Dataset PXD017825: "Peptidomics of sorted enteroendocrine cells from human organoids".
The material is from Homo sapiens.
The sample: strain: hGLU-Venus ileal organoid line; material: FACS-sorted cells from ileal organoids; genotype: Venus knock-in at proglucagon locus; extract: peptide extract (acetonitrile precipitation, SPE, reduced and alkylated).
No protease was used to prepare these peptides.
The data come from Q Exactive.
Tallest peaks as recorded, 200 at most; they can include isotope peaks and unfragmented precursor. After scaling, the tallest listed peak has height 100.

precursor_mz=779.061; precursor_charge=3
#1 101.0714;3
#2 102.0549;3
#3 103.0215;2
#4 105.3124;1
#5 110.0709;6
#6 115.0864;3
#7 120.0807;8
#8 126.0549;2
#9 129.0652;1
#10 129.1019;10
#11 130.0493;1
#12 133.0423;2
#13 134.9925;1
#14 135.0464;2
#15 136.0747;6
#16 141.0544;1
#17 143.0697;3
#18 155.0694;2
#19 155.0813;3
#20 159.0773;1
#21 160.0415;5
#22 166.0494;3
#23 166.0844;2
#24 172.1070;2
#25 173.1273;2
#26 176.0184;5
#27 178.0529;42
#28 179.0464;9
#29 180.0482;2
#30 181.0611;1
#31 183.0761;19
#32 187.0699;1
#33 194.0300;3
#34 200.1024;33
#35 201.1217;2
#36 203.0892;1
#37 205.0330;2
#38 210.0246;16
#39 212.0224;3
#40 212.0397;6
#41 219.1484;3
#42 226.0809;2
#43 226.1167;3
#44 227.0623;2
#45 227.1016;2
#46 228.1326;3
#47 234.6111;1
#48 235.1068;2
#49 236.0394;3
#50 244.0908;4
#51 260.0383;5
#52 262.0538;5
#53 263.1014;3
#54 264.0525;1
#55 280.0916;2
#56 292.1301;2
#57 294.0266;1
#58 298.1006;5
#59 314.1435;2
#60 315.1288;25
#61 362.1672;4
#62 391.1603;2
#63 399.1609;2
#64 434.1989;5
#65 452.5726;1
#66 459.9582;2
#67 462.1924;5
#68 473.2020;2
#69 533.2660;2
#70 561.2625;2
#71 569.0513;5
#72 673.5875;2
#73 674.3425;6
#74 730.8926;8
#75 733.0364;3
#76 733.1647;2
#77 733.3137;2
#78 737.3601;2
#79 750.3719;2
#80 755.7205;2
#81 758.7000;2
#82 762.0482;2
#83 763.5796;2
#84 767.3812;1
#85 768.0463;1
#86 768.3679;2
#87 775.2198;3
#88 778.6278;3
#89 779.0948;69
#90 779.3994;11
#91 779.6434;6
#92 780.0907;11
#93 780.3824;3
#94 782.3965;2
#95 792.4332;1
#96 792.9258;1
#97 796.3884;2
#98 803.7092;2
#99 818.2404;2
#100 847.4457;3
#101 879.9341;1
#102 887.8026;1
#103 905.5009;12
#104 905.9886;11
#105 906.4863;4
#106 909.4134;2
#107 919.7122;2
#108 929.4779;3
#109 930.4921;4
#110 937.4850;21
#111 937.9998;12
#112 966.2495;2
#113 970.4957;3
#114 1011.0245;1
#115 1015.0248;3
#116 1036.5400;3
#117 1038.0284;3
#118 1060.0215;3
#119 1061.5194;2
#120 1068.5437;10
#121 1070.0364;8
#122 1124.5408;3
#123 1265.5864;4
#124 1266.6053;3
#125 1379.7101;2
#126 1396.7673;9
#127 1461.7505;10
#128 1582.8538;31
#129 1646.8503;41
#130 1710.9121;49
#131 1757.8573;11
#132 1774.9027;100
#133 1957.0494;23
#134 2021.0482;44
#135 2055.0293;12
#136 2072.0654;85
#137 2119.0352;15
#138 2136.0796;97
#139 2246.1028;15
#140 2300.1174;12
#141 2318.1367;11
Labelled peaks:
- y11^2, 674.3425
- y12^2 +L, 730.8926
- y13 +W, 1646.8503
- y14 +Q, 1774.9027
- y15^2 +V, 937.4850
- y16 +F, 2021.0482
- y16^2, 1011.0245
- y17 +D, 2136.0796
- y17^2, 1068.5437
- b2 +AQ, 200.1024
- b3 +D, 315.1288
- b4 +F, 462.1924
- b5 +V, 561.2625
- b18, 2246.1028
- y12-64, 1396.7673
- y13-64, 1582.8538
- y14-64, 1710.9121
- y14-17, 1757.8573
- y16-64, 1957.0494
- y17-64, 2072.0654
- y17-17, 2119.0352
- y17-64^2, 1036.5400
- y17-17^2, 1060.0215
- b2-17, 183.0761
- b3-17, 298.1006
- b8-18, 970.4957
- a2, 172.1070
- a4, 434.1989
- a5, 533.2660
- VQ internal, 228.1326
- DF-28 internal, 235.1068
- QD internal, 244.0908
- DF internal, 263.1014
- DFV internal, 362.1672
- QDF internal, 391.1603
- imm. Q, 101.0714
- imm. F, 120.0807
Top hit: AQDFVQWLM(ox)NTKRNRNNIA
ID confidence: probable, 90%
Other possibilities: nothing close
Elemental formula: C100H159N33O30S
Calculated monoisotopic mass: 2334.1651 Da
Bonds covered: 8 of 18
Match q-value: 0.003
Precursor neutral mass: 2334.161 Da
Order not shown by the fragments: A1-Q2, M9-I18